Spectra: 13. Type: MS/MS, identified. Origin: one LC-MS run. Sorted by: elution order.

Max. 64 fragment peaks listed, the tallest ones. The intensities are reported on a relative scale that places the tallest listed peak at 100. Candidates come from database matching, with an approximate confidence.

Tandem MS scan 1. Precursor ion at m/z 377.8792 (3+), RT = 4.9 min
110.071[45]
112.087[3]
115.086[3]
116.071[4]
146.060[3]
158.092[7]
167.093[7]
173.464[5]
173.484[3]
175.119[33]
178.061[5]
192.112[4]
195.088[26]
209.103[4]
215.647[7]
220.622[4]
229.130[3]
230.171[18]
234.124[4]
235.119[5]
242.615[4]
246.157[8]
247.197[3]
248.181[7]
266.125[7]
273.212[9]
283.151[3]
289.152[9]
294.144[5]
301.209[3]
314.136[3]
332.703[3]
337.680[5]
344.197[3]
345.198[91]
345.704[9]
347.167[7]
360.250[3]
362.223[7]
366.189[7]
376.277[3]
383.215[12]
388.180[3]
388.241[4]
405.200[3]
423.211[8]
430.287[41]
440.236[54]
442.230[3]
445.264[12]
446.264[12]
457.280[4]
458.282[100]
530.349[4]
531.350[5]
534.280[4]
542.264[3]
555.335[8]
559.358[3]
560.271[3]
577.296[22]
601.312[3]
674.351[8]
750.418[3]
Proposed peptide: [+229.1629]-DIPHGHAR (99%)
Formula: C46[13C]4H79N16[15N]O13
Organism: Chlamydomonas reinhardtii
Observed mass: 1130.616 Da
What each peak is: 110.071 -> imm(H), 112.087 -> imm(R-NH3), 158.092 -> y(1)-NH3+, 167.093 -> HG-CO internal, 175.119 -> y(1)+, 192.112 -> y(3)++, 195.088 -> HG internal, 209.103 -> HA internal, 220.622 -> y(4)++, 229.130 -> y(2)-NH3+, 230.171 -> cleaved tag, 235.119 -> PH internal, 246.157 -> y(2)+, 266.125 -> GHA internal, 289.152 -> y(5)++, 337.680 -> y(6)++, 345.198 -> b(1)+, 366.189 -> y(3)-NH3+, 383.215 -> y(3)+, 423.211 -> y(4)-NH3+, 430.287 -> a(2)+, 440.236 -> y(4)+, 458.282 -> b(2)+, 555.335 -> b(3)+, 560.271 -> y(5)-NH3+, 577.296 -> y(5)+, 674.351 -> y(6)+

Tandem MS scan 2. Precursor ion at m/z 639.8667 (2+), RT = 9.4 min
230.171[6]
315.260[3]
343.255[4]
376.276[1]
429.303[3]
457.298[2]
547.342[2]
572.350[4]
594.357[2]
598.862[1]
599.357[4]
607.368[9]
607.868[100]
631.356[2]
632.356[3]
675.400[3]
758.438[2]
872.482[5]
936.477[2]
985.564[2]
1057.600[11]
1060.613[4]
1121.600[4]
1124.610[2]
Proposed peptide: [+229.1629]-INM[+15.9949]GAGNK[+229.1629] (90%)
Formula: C48[13C]8H97N13[15N]2O16S
Organism: Chlamydomonas reinhardtii
Observed mass: 1277.719 Da
What each peak is: 230.171 -> cleaved tag, 315.260 -> a(1)+, 343.255 -> b(1)+, 376.276 -> y(1)+, 429.303 -> a(2)+, 457.298 -> b(2)+, 547.342 -> y(3)+, 607.868 -> prec-CH4SO++, 631.356 -> prec-NH3++, 675.400 -> y(5)+, 758.438 -> y(6)-CH4SO+, 872.482 -> y(7)-CH4SO+, 936.477 -> y(7)+

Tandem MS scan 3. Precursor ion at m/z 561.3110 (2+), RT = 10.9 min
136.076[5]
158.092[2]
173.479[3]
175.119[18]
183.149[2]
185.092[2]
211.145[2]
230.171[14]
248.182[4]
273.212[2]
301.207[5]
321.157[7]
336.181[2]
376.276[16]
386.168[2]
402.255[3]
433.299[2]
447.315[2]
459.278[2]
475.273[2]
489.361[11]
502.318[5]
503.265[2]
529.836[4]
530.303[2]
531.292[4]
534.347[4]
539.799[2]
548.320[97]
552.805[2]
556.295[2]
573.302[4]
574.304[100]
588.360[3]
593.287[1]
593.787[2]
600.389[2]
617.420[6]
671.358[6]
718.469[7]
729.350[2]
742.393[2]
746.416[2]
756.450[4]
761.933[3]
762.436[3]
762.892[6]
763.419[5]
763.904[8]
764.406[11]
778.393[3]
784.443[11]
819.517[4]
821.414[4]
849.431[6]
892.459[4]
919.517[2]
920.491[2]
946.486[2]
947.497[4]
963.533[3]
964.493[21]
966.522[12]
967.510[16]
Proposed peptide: [+229.1629]-ATGDPIYR (99%)
Formula: C47[13C]4H81N12[15N]O15
Organism: Chlamydomonas reinhardtii
Observed mass: 1120.607 Da
What each peak is: 136.076 -> imm(Y), 158.092 -> y(1)-NH3+, 175.119 -> y(1)+, 183.149 -> PI-CO internal, 211.145 -> PI internal, 230.171 -> cleaved tag, 273.212 -> a(1)+, 301.207 -> b(1)+, 321.157 -> y(2)-NH3+, 402.255 -> b(2)+, 459.278 -> b(3)+, 531.292 -> y(4)-NH3+, 548.320 -> y(4)+, 552.805 -> prec-NH3++, 556.295 -> b(4)-H2O+, 574.304 -> b(4)+, 671.358 -> b(5)+, 756.450 -> a(6)+, 784.443 -> b(6)+, 821.414 -> y(7)+, 947.497 -> b(7)+

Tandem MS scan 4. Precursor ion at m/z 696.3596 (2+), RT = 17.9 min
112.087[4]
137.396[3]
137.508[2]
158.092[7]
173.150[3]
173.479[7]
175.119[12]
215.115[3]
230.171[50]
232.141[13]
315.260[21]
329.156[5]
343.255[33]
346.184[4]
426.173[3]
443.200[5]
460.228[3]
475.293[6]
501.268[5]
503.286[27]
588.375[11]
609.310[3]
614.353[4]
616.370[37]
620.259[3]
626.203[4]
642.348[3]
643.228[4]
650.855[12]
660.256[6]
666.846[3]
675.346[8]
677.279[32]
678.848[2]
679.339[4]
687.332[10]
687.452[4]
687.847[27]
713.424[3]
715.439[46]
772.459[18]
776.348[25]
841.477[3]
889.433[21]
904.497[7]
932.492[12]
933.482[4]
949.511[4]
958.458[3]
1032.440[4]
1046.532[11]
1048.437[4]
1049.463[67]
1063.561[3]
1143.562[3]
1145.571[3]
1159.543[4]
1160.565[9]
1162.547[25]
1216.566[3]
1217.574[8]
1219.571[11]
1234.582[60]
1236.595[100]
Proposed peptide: [+229.1629]-LC[+57.0215]LVGC[+57.0215]NNGR (99%)
Formula: C53[13C]4H99N18[15N]O17S2
Organism: Chlamydomonas reinhardtii
Observed mass: 1390.705 Da
What each peak is: 112.087 -> imm(R-NH3), 158.092 -> y(1)-NH3+, 175.119 -> y(1)+, 215.115 -> y(2)-NH3+, 230.171 -> cleaved tag, 232.141 -> y(2)+, 315.260 -> a(1)+, 329.156 -> y(3)-NH3+, 343.255 -> b(1)+, 346.184 -> y(3)+, 443.200 -> y(4)-NH3+, 460.228 -> y(4)+, 475.293 -> a(2)+, 503.286 -> b(2)+, 588.375 -> a(3)+, 616.370 -> b(3)+, 620.259 -> y(5)+, 660.256 -> y(6)-NH3+, 677.279 -> y(6)+, 687.847 -> prec-NH3++, 715.439 -> b(4)+, 772.459 -> b(5)+, 776.348 -> y(7)+, 889.433 -> y(8)+, 904.497 -> a(6)+, 932.492 -> b(6)+, 1032.440 -> y(9)-NH3+, 1046.532 -> b(7)+, 1049.463 -> y(9)+

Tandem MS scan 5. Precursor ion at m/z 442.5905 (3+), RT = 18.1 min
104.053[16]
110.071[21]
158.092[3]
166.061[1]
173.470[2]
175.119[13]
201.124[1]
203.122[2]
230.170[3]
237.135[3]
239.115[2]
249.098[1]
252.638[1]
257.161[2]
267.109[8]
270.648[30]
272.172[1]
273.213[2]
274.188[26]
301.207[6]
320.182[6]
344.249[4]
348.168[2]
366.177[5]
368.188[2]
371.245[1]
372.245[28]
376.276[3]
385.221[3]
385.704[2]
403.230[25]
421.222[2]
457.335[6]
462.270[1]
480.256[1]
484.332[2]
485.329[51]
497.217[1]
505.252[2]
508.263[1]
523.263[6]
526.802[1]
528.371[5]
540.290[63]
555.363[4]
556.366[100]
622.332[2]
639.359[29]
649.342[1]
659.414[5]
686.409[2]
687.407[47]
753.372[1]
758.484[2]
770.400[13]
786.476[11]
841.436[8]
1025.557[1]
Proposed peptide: [+229.1629]-AALAMVHEVR (99%)
Formula: C55[13C]4H101N16[15N]O15S
Observed mass: 1324.750 Da
What each peak is: 104.053 -> imm(M), 110.071 -> imm(H), 158.092 -> y(1)-NH3+, 175.119 -> y(1)+, 230.170 -> cleaved tag, 237.135 -> VH internal, 239.115 -> HE-CO internal, 249.098 -> HE-H2O internal, 257.161 -> y(2)-NH3+, 267.109 -> HE internal, 270.648 -> y(4)++, 273.213 -> a(1)+, 274.188 -> y(2)+, 301.207 -> b(1)+, 320.182 -> y(5)++, 344.249 -> a(2)+, 348.168 -> VHE-H2O internal, 366.177 -> VHE internal, 372.245 -> b(2)+, 385.221 -> y(3)-H2O+, 385.704 -> y(6)++, 403.230 -> y(3)+, 421.222 -> y(7)++, 457.335 -> a(3)+, 462.270 -> b(7)++, 485.329 -> b(3)+, 497.217 -> MVHE internal, 523.263 -> y(4)-NH3+, 528.371 -> a(4)+, 540.290 -> y(4)+, 556.366 -> b(4)+, 622.332 -> y(5)-NH3+, 639.359 -> y(5)+, 659.414 -> a(5)+, 687.407 -> b(5)+, 753.372 -> y(6)-NH3+, 758.484 -> a(6)+, 770.400 -> y(6)+, 786.476 -> b(6)+, 841.436 -> y(7)+, 1025.557 -> y(9)+

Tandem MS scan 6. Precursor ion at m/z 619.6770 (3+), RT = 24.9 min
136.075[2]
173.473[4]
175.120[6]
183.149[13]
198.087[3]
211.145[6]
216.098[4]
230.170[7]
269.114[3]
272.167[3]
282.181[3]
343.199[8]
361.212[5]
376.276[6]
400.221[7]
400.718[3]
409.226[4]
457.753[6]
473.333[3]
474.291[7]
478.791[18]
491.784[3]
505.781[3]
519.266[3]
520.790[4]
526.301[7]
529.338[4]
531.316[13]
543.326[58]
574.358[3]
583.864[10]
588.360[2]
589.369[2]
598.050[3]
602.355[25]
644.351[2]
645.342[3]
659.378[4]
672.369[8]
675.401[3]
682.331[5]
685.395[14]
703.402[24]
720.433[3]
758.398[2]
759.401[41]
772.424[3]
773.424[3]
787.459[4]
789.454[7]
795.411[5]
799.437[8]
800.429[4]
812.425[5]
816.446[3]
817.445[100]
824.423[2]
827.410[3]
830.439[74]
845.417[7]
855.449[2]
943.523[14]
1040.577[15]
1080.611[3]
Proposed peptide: [+229.1629]-MIGATNPLASEPGTIR (99%)
Formula: C77[13C]4H138N21[15N]O25S
Observed mass: 1856.009 Da
What each peak is: 175.120 -> y(1)+, 183.149 -> PL-CO internal, 198.087 -> TN-H2O internal, 211.145 -> PL internal, 216.098 -> TN internal, 230.170 -> cleaved tag, 272.167 -> y(5)++, 282.181 -> PLA internal, 343.199 -> IGAT internal, 361.212 -> b(1)+, 474.291 -> b(2)+, 520.790 -> y(10)++, 526.301 -> y(5)-NH3+, 531.316 -> b(3)+, 543.326 -> y(5)+, 574.358 -> a(4)+, 602.355 -> b(4)+, 672.369 -> y(6)+, 685.395 -> b(5)-H2O+, 703.402 -> b(5)+, 759.401 -> y(7)+, 789.454 -> a(6)+, 799.437 -> b(6)-H2O+, 812.425 -> y(8)-H2O+, 817.445 -> b(6)+, 830.439 -> y(8)+, 943.523 -> y(9)+, 1040.577 -> y(10)+, 1080.611 -> b(9)-H2O+

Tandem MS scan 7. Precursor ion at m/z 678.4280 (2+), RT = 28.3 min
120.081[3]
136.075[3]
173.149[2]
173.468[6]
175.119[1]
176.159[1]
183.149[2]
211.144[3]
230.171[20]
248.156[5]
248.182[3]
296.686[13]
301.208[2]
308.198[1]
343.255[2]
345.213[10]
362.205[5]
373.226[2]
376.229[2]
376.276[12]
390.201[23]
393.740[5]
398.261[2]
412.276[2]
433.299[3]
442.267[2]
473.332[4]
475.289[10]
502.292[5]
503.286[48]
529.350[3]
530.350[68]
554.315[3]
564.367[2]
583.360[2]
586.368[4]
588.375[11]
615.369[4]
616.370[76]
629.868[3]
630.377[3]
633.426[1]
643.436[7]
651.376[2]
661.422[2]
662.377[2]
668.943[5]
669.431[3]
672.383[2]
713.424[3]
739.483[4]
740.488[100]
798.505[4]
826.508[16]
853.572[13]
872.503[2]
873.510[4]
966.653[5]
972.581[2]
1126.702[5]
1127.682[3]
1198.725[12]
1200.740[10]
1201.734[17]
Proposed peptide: [+229.1629]-C[+57.0215]LIPLPGK[+229.1629] (99%)
Formula: C57[13C]8H112N12[15N]2O14S
Organism: Chlamydomonas reinhardtii
Observed mass: 1354.841 Da
What each peak is: 183.149 -> IP-CO internal, 211.144 -> IP internal, 230.171 -> cleaved tag, 308.198 -> PLP internal, 362.205 -> a(1)+, 376.276 -> y(1)+, 390.201 -> b(1)+, 433.299 -> y(2)+, 475.289 -> a(2)+, 503.286 -> b(2)+, 530.350 -> y(3)+, 588.375 -> a(3)+, 616.370 -> b(3)+, 643.436 -> y(4)+, 713.424 -> b(4)+, 740.488 -> y(5)+, 826.508 -> b(5)+, 853.572 -> y(6)+, 966.653 -> y(7)+

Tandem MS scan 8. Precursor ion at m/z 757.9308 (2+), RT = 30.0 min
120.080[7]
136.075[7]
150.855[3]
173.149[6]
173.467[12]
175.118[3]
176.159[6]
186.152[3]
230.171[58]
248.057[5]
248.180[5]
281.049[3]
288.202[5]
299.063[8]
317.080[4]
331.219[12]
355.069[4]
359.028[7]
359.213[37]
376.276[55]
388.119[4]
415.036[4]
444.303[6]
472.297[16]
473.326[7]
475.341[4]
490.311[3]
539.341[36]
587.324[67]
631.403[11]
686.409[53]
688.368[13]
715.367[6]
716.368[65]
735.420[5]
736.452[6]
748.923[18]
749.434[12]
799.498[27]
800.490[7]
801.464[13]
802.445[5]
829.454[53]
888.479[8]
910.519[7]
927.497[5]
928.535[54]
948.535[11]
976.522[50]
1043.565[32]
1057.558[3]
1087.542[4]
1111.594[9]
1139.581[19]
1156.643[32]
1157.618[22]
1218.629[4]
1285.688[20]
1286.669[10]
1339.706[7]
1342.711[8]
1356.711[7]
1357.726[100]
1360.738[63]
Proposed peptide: [+229.1629]-ELDEIFYK[+229.1629] (99%)
Formula: C66[13C]8H113N11[15N]2O20
Organism: Chlamydomonas reinhardtii
Observed mass: 1513.847 Da
What each peak is: 120.080 -> imm(F), 136.075 -> imm(Y), 230.171 -> cleaved tag, 331.219 -> a(1)+, 359.213 -> b(1)+, 376.276 -> y(1)+, 444.303 -> a(2)+, 472.297 -> b(2)+, 539.341 -> y(2)+, 587.324 -> b(3)+, 686.409 -> y(3)+, 688.368 -> a(4)+, 716.368 -> b(4)+, 748.923 -> prec-H2O++, 799.498 -> y(4)+, 829.454 -> b(5)+, 910.519 -> y(5)-H2O+, 928.535 -> y(5)+, 976.522 -> b(6)+, 1043.565 -> y(6)+, 1111.594 -> a(7)+, 1139.581 -> b(7)+, 1156.643 -> y(7)+

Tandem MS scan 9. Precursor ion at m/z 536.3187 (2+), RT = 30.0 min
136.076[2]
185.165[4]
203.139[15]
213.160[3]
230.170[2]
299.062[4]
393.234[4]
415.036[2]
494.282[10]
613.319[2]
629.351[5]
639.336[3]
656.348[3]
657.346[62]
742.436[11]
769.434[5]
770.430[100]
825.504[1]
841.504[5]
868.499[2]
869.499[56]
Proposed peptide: [+229.1629]-YTYIVIA (98%)
Formula: C50[13C]4H83N8[15N]O13
Organism: Chlamydomonas reinhardtii
Observed mass: 1070.623 Da
What each peak is: 136.076 -> imm(Y), 185.165 -> IV-CO internal, 203.139 -> y(2)+, 213.160 -> IV internal, 230.170 -> cleaved tag, 393.234 -> b(1)+, 494.282 -> b(2)+, 629.351 -> a(3)+, 639.336 -> b(3)-H2O+, 657.346 -> b(3)+, 742.436 -> a(4)+, 770.430 -> b(4)+, 841.504 -> a(5)+, 869.499 -> b(5)+

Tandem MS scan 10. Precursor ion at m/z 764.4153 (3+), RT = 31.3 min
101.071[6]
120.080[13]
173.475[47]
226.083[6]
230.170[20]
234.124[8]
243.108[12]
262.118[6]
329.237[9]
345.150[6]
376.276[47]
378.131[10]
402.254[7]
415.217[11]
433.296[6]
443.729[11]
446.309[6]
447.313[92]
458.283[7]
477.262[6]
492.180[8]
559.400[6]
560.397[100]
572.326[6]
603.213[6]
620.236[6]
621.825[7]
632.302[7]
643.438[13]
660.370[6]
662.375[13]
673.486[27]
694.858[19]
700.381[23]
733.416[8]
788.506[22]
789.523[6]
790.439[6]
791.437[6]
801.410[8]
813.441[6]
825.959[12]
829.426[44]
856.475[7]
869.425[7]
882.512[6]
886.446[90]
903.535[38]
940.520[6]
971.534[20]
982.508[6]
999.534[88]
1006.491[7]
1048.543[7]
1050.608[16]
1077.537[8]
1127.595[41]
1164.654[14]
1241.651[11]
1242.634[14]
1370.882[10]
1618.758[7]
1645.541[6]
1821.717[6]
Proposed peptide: [+229.1629]-VENQEGIQNFDDILAK[+229.1629] (99%)
Formula: C95[13C]8H165N23[15N]2O33
Organism: Chlamydomonas reinhardtii
Observed mass: 2290.224 Da
What each peak is: 101.071 -> imm(Q), 120.080 -> imm(F), 230.170 -> cleaved tag, 234.124 -> NF-CO internal, 243.108 -> NQ internal, 262.118 -> NF internal, 329.237 -> b(1)+, 376.276 -> y(1)+, 378.131 -> FDD internal, 447.313 -> y(2)+, 458.283 -> b(2)+, 560.397 -> y(3)+, 572.326 -> b(3)+, 673.486 -> y(4)+, 700.381 -> b(4)+, 788.506 -> y(5)+, 829.426 -> b(5)+, 869.425 -> b(6)-NH3+, 886.446 -> b(6)+, 903.535 -> y(6)+, 971.534 -> a(7)+, 982.508 -> b(7)-NH3+, 999.534 -> b(7)+, 1050.608 -> y(7)+, 1127.595 -> b(8)+, 1164.654 -> y(8)+, 1241.651 -> b(9)+, 1618.758 -> b(12)+

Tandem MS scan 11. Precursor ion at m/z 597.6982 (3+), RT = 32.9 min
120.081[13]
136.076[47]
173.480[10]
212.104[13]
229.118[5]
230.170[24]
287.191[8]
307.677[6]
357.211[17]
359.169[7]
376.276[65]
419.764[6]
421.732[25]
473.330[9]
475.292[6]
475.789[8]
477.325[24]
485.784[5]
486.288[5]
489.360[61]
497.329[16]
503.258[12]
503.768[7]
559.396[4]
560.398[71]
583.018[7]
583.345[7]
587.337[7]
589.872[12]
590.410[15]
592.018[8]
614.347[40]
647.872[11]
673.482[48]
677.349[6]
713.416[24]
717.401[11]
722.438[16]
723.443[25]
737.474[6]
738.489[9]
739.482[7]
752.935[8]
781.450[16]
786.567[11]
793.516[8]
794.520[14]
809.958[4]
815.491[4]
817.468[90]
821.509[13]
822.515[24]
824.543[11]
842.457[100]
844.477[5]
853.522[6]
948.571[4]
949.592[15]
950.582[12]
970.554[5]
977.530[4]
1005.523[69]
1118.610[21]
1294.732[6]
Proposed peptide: [+229.1629]-QAGQVEYLLALK[+229.1629] (99%)
Formula: C77[13C]8H141N17[15N]2O22
Organism: Chlamydomonas reinhardtii
Observed mass: 1790.073 Da
What each peak is: 136.076 -> imm(Y), 229.118 -> VE internal, 230.170 -> cleaved tag, 376.276 -> y(1)+, 486.288 -> b(3)+, 489.360 -> y(2)+, 560.398 -> y(3)+, 592.018 -> prec-NH3+++, 614.347 -> b(4)+, 673.482 -> y(4)+, 713.416 -> b(5)+, 786.567 -> y(5)+, 842.457 -> b(6)+, 977.530 -> a(7)+, 1005.523 -> b(7)+, 1118.610 -> b(8)+

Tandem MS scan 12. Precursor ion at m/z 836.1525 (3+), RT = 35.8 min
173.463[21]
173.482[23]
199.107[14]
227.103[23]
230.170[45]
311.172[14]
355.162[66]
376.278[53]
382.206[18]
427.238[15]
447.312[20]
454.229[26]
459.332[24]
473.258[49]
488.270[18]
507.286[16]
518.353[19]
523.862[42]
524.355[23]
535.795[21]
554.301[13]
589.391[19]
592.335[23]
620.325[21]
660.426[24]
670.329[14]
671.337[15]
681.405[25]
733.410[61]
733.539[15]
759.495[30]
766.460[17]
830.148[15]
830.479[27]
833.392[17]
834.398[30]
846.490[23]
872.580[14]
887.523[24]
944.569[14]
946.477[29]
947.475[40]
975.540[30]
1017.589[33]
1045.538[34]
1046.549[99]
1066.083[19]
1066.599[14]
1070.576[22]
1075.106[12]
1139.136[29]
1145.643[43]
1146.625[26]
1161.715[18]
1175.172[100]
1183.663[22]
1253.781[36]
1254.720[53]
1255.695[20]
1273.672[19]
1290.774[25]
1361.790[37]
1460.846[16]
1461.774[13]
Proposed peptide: [+229.1629]-GADFIIEAVAEDEALK[+229.1629]K[+229.1629] (99%)
Formula: C105[13C]12H191N22[15N]3O34
Organism: Chlamydomonas reinhardtii
Observed mass: 2505.436 Da
What each peak is: 230.170 -> cleaved tag, 376.278 -> y(1)+, 459.332 -> y(4)++, 473.258 -> b(3)+, 523.862 -> y(5)++, 620.325 -> b(4)+, 681.405 -> y(8)++, 733.410 -> b(5)+, 733.539 -> y(2)+, 766.460 -> y(10)++, 830.148 -> prec-H2O+++, 830.479 -> prec-NH3+++, 846.490 -> b(6)+, 887.523 -> y(12)++, 975.540 -> b(7)+, 1017.589 -> y(14)++, 1066.083 -> b(16)++, 1066.599 -> y(15)-NH3++, 1075.106 -> y(15)++, 1145.643 -> b(9)+, 1161.715 -> y(6)+, 1290.774 -> y(7)+, 1361.790 -> y(8)+, 1460.846 -> y(9)+

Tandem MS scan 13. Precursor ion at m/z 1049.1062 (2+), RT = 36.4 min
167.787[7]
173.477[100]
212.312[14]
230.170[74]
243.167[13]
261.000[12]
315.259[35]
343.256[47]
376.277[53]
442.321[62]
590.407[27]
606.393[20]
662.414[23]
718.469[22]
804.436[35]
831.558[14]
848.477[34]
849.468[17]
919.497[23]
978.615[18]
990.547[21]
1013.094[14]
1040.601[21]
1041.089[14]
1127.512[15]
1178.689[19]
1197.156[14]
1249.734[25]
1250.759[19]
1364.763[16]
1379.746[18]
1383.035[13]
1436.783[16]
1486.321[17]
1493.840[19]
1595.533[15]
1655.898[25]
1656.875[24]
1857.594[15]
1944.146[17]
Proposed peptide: [+229.1629]-IVYGADAAEFLQTLK[+229.1629] (99%)
Formula: C92[13C]8H159N19[15N]2O27
Organism: Chlamydomonas reinhardtii
Observed mass: 2096.198 Da
What each peak is: 230.170 -> cleaved tag, 315.259 -> a(1)+, 343.256 -> b(1)+, 376.277 -> y(1)+, 442.321 -> b(2)+, 590.407 -> y(3)+, 662.414 -> b(4)+, 718.469 -> y(4)+, 831.558 -> y(5)+, 848.477 -> b(6)+, 919.497 -> b(7)+, 978.615 -> y(6)+, 990.547 -> b(8)+, 1040.601 -> prec-NH3++, 1178.689 -> y(8)+, 1249.734 -> y(9)+, 1364.763 -> y(10)+, 1379.746 -> b(11)+, 1655.898 -> y(13)+

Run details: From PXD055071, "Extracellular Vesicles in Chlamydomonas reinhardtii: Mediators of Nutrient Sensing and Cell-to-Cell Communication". The material is from Chlamydomonas reinhardtii. Sample conditions: material: extracellular vesicles from culture medium. Protease for the digest: trypsin. Instrument: Orbitrap Fusion, HCD.